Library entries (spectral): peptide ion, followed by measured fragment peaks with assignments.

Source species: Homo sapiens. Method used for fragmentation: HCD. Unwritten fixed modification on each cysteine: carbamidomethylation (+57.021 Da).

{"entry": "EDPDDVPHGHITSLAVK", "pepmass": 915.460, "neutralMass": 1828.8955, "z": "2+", "m_z": [1159.6670,793.4241,328.1156,580.3368,671.2541,906.4591,897.4821,427.1841,925.5530,629.8674,687.3811,554.1763,246.1831,571.3292,399.1873,1013.5529,618.3834,317.2196,531.8068,1062.6101,670.8411,887.4939,147.1136,792.8731,213.0882,572.1877,844.4487,868.5300,817.4346,731.4717,843.4476,802.4073,235.1204,743.3461,129.1028,898.4730,542.2872,783.8678,626.3203,130.0870], "intensity": [1.00,0.96,0.75,0.35,0.27,0.25,0.23,0.22,0.22,0.21,0.18,0.16,0.15,0.15,0.14,0.14,0.14,0.13,0.12,0.12,0.11,0.11,0.10,0.10,0.10,0.09,0.09,0.09,0.09,0.09,0.08,0.08,0.05,0.05,0.05,0.05,0.05,0.05,0.05,0.05], "ann": ["y11","y15++","internal DPD","y11++","b6","parent-H2O++","","internal PDDV","y9","y12++","y13++","b5-H2O","y2","y11-H2O++","","","y6","y3","y10++","y10","","","y1","b15++","internal DP","b5","","y8","","y7","","","internal PH","","y1-H2O","","internal PHGHI","b15-H2O++","","y1-NH3"]}
Est. probability: 99%